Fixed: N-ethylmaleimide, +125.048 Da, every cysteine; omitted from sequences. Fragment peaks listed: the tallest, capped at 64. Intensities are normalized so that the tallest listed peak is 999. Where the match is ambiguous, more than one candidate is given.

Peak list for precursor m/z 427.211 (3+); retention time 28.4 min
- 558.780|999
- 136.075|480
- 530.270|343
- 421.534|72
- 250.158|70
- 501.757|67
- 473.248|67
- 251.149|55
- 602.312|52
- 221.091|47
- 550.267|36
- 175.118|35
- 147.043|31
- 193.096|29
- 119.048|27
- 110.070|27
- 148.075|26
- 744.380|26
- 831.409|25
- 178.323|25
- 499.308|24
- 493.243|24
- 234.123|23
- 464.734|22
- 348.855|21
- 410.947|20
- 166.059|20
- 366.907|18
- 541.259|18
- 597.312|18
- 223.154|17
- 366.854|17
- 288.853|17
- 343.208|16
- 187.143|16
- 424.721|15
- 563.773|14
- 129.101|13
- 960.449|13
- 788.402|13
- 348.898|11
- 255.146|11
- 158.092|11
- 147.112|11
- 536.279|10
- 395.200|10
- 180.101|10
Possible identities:
- YGGGPSFDRAPR (almost certain)
Chemical formula: C56H82N18O17
Calculated mass: 1278.6105 Da
Bond coverage: 8 of 11
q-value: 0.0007
Residues the ladder does not order: S6-D8, A10-P11
Peak labels: immonium Y at 136.075 | y1-NH3 at 158.092 | y1 at 175.118 | a2 at 193.096 | b2 at 221.091 | y4 2+ at 250.158 | y2-NH3 at 255.146 | y3 at 343.208 | precursor-NH3 3+ at 421.534 | y7 2+ at 424.721 | y8-NH3 2+ at 464.734 | y8 2+ at 473.248 | y9-NH3 2+ at 493.243 | y4 at 499.308 | y9 2+ at 501.757 | y10 2+ at 530.270 | y11-NH3 2+ at 550.267 | y11 2+ at 558.780 | y5-NH3 at 597.312 | y6-NH3 at 744.380 | y7-NH3 at 831.409

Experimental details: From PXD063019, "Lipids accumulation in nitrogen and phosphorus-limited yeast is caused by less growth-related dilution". The study's record names Yarrowia lipolytica and Rhodotorula toruloides. Conditions of this sample: strain: IFO0880; material: cells; method: label-free data-dependent acquisition, Orbitrap Fusion Lumos. The digest was prepared with trypsin. Note that fragmentation was by HCD.